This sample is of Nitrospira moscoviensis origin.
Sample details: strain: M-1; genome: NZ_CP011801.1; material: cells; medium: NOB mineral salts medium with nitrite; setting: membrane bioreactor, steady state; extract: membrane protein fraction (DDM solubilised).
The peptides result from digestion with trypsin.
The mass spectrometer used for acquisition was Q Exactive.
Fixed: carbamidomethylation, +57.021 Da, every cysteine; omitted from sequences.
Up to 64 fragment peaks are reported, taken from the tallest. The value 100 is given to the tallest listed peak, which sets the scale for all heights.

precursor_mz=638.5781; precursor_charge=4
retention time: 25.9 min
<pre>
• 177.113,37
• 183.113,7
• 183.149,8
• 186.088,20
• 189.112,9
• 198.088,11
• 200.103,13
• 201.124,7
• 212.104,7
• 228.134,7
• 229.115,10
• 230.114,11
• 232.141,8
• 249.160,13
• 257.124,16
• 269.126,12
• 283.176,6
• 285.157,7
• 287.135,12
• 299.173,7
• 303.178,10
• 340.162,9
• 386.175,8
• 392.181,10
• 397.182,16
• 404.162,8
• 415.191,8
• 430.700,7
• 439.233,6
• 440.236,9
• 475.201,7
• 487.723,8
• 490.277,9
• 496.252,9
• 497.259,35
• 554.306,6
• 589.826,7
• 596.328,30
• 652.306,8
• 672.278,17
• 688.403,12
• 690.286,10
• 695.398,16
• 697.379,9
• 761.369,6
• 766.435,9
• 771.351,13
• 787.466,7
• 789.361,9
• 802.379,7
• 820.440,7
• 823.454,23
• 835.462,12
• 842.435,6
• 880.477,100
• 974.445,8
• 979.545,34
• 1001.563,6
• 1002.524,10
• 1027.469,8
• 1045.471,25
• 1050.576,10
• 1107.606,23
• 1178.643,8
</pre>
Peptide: AGQM[Oxidation]AGGTVAGGAIGSAAGAVGGAVVGHAGR
How sure: 99%
Calculated mass: 2550.2721 Da
Backbone bonds with an ion: 20 of 30
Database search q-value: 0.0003
Taxon: Nitrospira moscoviensis
Matched peaks:
<pre>
• 177.113,37 "unknown"
• 183.113,7 "TV-H2O internal"
• 183.149,8 "unknown"
• 186.088,20 "GQ internal"
• 189.112,9 "unknown"
• 198.088,11 "unknown"
• 200.103,13 "AAG internal"
• 201.124,7 "TV internal"
• 212.104,7 "SAA-H2O internal"
• 228.134,7 "VAG internal"
• 229.115,10 "unknown"
• 230.114,11 "SAA internal"
• 232.141,8 "y_2"
• 249.160,13 "unknown"
• 257.124,16 "b_3"
• 269.126,12 "unknown"
• 283.176,6 "unknown"
• 285.157,7 "VAGG internal"
• 287.135,12 "AGGT internal"
• 299.173,7 "GGAI internal"
• 303.178,10 "y_3"
• 340.162,9 "b_4-CH4SO"
• 386.175,8 "unknown"
• 392.181,10 "unknown"
• 397.182,16 "unknown"
• 404.162,8 "b_4"
• 415.191,8 "unknown"
• 430.700,7 "unknown"
• 439.233,6 "unknown"
• 440.236,9 "y_4"
• 475.201,7 "b_5"
• 487.723,8 "unknown"
• 490.277,9 "y_11++"
• 496.252,9 "unknown"
• 497.259,35 "y_5"
• 554.306,6 "y_13++"
• 589.826,7 "y_14++"
• 596.328,30 "y_6"
• 652.306,8 "unknown"
• 672.278,17 "b_8-H2O"
• 688.403,12 "unknown"
• 690.286,10 "b_8"
• 695.398,16 "y_7"
• 697.379,9 "unknown"
• 761.369,6 "a_9"
• 766.435,9 "y_8"
• 771.351,13 "b_9-H2O"
• 787.466,7 "unknown"
• 789.361,9 "b_9"
• 802.379,7 "unknown"
• 820.440,7 "unknown"
• 823.454,23 "y_9"
• 835.462,12 "unknown"
• 842.435,6 "unknown"
• 880.477,100 "y_10"
• 974.445,8 "b_12"
• 979.545,34 "y_11"
• 1001.563,6 "unknown"
• 1002.524,10 "unknown"
• 1027.469,8 "b_13-H2O"
• 1045.471,25 "b_13"
• 1050.576,10 "y_12"
• 1107.606,23 "y_13"
• 1178.643,8 "y_14"
</pre>